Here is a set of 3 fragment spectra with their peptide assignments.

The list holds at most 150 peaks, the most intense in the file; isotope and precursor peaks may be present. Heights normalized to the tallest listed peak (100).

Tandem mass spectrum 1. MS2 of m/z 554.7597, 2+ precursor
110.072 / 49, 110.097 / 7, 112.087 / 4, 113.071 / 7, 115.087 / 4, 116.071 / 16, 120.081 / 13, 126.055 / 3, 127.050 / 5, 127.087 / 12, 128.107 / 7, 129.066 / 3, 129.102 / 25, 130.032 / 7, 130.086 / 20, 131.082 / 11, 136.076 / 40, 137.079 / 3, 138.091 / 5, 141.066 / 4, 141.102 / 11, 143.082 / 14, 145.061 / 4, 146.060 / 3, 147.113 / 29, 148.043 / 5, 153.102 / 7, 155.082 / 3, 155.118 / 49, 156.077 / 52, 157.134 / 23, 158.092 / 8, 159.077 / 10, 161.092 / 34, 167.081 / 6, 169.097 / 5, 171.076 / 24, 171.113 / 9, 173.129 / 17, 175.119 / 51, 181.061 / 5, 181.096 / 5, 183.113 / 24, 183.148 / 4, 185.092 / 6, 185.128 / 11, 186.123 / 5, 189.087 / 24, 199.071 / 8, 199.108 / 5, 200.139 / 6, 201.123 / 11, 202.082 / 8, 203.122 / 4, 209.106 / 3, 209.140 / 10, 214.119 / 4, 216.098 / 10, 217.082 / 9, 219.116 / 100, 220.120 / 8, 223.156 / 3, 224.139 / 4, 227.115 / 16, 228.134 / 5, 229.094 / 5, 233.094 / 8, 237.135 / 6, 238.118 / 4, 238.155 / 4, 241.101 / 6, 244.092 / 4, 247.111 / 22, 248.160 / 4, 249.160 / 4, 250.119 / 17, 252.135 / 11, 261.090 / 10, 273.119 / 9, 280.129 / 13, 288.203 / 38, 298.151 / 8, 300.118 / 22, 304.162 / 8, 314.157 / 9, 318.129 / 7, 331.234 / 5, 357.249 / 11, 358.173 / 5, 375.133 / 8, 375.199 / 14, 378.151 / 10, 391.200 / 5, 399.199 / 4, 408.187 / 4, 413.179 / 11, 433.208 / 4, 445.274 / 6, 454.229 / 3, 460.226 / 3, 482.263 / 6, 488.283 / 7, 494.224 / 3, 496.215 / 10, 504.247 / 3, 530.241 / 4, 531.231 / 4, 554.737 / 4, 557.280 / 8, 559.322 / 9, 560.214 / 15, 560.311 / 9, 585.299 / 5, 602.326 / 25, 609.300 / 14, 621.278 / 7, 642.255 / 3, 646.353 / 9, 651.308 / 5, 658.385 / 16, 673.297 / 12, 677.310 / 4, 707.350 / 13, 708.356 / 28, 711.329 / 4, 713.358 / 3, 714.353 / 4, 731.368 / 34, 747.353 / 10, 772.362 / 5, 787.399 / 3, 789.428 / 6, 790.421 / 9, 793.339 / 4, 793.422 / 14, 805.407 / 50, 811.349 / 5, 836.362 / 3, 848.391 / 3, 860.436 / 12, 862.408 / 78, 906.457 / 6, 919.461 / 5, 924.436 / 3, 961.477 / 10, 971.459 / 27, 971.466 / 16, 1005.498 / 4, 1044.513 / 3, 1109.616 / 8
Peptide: M[+15.9949]VMENIAER - 0.99
Stretches of unproven order: none
Annotation: 175.119 y1, 304.162 y2, 375.199 y3, 488.283 y4, 602.326 y5, 731.368 y6, 862.408 y7, 961.477 y8, 247.111 b2, 378.151 b3, 158.092 y1-NH3, 358.173 y3-NH3, 585.299 y5-NH3, 713.358 y6-H2O, 183.113 b2-CH4SO, 219.116 a2, 375.133 internal MEN, 112.087 immonium R-NH3, 220.120 a2 isotope

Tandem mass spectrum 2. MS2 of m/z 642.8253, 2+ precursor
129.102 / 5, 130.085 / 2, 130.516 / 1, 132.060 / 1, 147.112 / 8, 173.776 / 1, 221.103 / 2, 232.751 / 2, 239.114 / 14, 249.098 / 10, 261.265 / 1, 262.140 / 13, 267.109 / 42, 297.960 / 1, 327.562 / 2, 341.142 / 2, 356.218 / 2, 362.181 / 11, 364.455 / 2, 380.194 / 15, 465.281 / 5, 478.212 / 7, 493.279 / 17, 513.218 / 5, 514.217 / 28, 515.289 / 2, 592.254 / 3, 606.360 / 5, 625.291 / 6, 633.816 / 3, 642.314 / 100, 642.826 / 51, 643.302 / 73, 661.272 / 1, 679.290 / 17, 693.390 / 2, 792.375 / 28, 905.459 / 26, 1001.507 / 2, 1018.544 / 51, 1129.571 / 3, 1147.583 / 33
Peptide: HELILSNSEDK - 0.99
Stretches of unproven order: S8-E9
Annotation: 147.112 y1, 262.140 y2, 478.212 y4, 592.254 y5, 679.290 y6, 792.375 y7, 905.459 y8, 1018.544 y9, 1147.583 y10, 267.109 b2, 380.194 b3, 493.279 b4, 606.360 b5, 693.390 b6, 129.102 y1-H2O, 130.085 y1-NH3, 661.272 y6-H2O, 1001.507 y9-NH3, 1129.571 y10-H2O, 249.098 b2-H2O, 362.181 b3-H2O, 239.114 a2, 465.281 a4, 633.816 precursor-H2O++, 642.826 precursor++, 356.218 internal ELI

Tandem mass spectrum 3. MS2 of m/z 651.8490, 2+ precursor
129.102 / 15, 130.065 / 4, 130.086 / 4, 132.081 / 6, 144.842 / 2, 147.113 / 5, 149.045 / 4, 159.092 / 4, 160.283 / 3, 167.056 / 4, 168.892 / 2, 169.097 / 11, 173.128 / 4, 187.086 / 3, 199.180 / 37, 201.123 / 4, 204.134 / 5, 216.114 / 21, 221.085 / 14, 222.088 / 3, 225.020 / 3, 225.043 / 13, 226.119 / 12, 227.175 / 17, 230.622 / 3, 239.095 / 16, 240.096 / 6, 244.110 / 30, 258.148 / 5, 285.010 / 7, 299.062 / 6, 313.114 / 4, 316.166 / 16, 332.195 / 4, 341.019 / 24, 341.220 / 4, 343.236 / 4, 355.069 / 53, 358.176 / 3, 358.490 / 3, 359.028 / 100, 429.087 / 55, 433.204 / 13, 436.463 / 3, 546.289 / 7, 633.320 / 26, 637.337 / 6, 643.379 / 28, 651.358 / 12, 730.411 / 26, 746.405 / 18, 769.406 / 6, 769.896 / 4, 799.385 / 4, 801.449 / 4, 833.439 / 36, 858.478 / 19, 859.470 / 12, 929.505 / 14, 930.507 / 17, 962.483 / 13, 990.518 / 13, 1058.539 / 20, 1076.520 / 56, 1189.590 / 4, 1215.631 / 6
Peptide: ILNESLSINDGK - 0.99
Organism: Trichoplusia ni
Stretches of unproven order: N9-D10
Annotation: 147.113 y1, 204.134 y2, 433.204 y4, 546.289 y5, 633.320 y6, 746.405 y7, 833.439 y8, 962.483 y9, 1076.520 y10, 227.175 b2, 341.220 b3, 129.102 y1-H2O, 130.086 y1-NH3, 199.180 a2

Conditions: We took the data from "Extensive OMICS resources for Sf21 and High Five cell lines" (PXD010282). The study covers Spodoptera frugiperda and Trichoplusia ni. The protease used was trypsin. Peaks come from MaxQuant's processed lists, in which most multiply charged fragments are given as 1+.